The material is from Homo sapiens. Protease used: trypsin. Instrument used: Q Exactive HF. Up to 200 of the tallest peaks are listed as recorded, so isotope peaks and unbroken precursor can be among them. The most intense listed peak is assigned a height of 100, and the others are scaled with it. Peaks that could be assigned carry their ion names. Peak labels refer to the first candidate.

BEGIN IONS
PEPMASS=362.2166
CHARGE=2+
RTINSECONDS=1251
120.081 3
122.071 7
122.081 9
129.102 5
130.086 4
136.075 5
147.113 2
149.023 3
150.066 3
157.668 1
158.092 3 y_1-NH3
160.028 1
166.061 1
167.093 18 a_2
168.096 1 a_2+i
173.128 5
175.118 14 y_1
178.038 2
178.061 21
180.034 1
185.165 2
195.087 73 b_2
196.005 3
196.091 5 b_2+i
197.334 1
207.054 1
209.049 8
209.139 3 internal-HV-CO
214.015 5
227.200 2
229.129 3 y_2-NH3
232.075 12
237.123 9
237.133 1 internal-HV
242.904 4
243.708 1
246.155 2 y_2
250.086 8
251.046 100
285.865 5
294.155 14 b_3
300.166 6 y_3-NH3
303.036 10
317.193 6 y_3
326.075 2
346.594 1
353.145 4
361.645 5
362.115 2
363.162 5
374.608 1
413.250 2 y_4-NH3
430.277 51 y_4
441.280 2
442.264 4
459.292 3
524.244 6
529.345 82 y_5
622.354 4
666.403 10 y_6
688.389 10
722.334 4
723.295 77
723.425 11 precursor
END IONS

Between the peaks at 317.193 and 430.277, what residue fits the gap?
The interval measures 113.084 and matches leucine or isoleucine (L/I), residue mass 113.084.

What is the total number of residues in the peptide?
Residues: 7.

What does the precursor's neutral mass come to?
722.419 Da, i.e. (m/z − 1.00728) × 2.

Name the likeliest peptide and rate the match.
GHVIAAR (confidence 99%)